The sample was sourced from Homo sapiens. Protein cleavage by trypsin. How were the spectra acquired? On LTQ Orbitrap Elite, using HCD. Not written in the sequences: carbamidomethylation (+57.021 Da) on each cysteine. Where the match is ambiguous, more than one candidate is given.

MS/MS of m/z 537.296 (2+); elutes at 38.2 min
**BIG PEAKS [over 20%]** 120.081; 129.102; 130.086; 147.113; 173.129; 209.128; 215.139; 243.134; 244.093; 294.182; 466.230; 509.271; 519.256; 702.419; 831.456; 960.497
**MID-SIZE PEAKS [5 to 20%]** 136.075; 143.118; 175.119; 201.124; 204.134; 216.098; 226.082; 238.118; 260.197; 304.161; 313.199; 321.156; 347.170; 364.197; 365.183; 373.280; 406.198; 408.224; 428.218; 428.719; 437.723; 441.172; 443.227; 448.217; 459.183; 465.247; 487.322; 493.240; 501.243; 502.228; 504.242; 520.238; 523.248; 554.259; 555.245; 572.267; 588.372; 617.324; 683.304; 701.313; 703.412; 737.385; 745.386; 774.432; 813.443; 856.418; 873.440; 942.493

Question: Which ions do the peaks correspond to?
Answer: y1-H2O (129.10), y1-NH3 (130.09), y1 (147.11), a2 (215.14), b2 (243.13), y2 (260.20), y3 (373.28), int. NTNI (443.23), int. ENTN (459.18), y4 (487.32), y5 (588.37), b6-H2O (683.30), b6 (701.31), y6 (702.42), y7-H2O (813.44), y7 (831.46), y8-H2O (942.49), y8 (960.50)

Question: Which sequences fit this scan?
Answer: LEENTNILK
How sure: 99%